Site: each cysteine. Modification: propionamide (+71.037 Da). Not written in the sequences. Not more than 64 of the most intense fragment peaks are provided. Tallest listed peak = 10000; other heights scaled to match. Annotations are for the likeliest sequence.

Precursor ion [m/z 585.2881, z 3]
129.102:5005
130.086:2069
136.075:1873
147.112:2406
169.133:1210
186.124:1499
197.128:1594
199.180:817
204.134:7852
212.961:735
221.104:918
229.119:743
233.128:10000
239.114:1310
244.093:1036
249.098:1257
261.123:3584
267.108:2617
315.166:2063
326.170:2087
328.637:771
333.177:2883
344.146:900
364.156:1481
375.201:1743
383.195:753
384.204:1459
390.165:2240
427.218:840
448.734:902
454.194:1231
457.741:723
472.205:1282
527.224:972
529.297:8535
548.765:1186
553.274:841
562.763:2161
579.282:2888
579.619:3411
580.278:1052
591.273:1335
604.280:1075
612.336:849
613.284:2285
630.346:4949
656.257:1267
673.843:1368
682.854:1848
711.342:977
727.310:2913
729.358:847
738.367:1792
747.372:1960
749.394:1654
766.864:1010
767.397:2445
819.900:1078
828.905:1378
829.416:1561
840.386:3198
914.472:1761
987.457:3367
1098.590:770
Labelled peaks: 147.11 [y1]; 204.13 [y2]; 333.18 [y3]; 529.30 [y5]; 630.35 [y6]; 767.40 [y7]; 384.20 [y7(2+)]; 914.47 [y8]; 457.74 [y8(2+)]; 1098.59 [y10]; 682.85 [y12(2+)]; 747.37 [y13(2+)]; 828.91 [y14(2+)]; 261.12 [b2]; 390.17 [b3]; 527.22 [b4]; 328.64 [b5(2+)]; 727.31 [b6]; 364.16 [b6(2+)]; 840.39 [b7]; 987.46 [b8]; 562.76 [b9(2+)]; 613.28 [b10(2+)]; 711.34 [b12(2+)]; 129.10 [y1-18]; 130.09 [y1-17]; 186.12 [y2-18]; 315.17 [y3-18]; 612.34 [y6-18]; 749.39 [y7-18]; 375.20 [y7-18(2+)]; 448.73 [y8-18(2+)]; 673.84 [y12-18(2+)]; 738.37 [y13-18(2+)]; 819.90 [y14-18(2+)]; 604.28 [b10-18(2+)]; 766.86 [b13-18(2+)]; 233.13 [a2]; 579.28 [parent-18(3+)]; 579.62 [parent-17(3+)]; 169.13 [int. PV-28]; 197.13 [int. PV]; 221.10 [int. HT-18]; 229.12 [int. VE]; 239.11 [int. HT]; 249.10 [int. EH-18]; 267.11 [int. EH]; 326.17 [int. PVE]; 383.20 [int. PVEG]; 427.22 [int. TPVE]; 136.08 [Imm-Y]
Peptide call: PYEHEALFHTPVEGK
Estimated probability: 99%
Elemental formula: C81H116N20O24 | Explained intensity: 89% | Bond coverage: 13 of 14 | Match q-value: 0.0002 | From protein: GrpE protein homolog 1, mitochondrial (GRPEL1, Q3SZC1) | Protein's organism: Bos taurus | Observed mass: 1752.842 Da | Termini: one end was not made by the enzyme | Stretches of unproven order: P11-V12

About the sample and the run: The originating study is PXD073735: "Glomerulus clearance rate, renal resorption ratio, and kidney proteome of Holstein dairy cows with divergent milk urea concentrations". Sample: Bos taurus. Conditions of this sample: strain: German Holstein; material: kidney cortex and medulla; medium: total mixed ration, 15% crude protein. Digestion protease: trypsin. The experiment used Q Exactive HF as its mass spectrometer.